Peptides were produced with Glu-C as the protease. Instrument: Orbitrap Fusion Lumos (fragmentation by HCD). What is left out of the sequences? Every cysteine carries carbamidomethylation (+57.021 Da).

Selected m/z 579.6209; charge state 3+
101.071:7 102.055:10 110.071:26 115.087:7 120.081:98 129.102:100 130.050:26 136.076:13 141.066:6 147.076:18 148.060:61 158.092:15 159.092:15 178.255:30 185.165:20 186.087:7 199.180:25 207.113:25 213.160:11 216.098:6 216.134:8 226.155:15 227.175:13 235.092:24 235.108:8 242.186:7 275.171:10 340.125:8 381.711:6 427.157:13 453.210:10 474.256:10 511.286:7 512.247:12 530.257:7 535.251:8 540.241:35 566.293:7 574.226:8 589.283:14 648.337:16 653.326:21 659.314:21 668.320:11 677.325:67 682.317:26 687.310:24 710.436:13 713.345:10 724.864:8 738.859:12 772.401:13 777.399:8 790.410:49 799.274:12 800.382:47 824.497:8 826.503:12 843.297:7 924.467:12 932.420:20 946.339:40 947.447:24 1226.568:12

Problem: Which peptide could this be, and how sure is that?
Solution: AASKGDFLFSSDHLIE
Conf.: very high, 99%

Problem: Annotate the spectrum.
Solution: 148.060: y1 | 511.286: y4 | 713.345: y6 | 800.382: y7 | 947.447: y8 | 530.257: b6 | 677.325: b7 | 790.410: b8 | 1226.568: b12 | 682.317: b13^2 | 738.859: b14^2 | 130.050: y1-H2O | 512.247: b6-H2O | 659.314: b7-H2O | 772.401: b8-H2O | 115.087: a2 | 199.180: int LI-CO | 207.113: int FS-CO | 216.134: int SK | 227.175: int LI | 235.108: int FS | 340.125: int SDH | 427.157: int SSDH | 453.210: int SDHL | 102.055: immonium E | 110.071: immonium H | 120.081: immonium F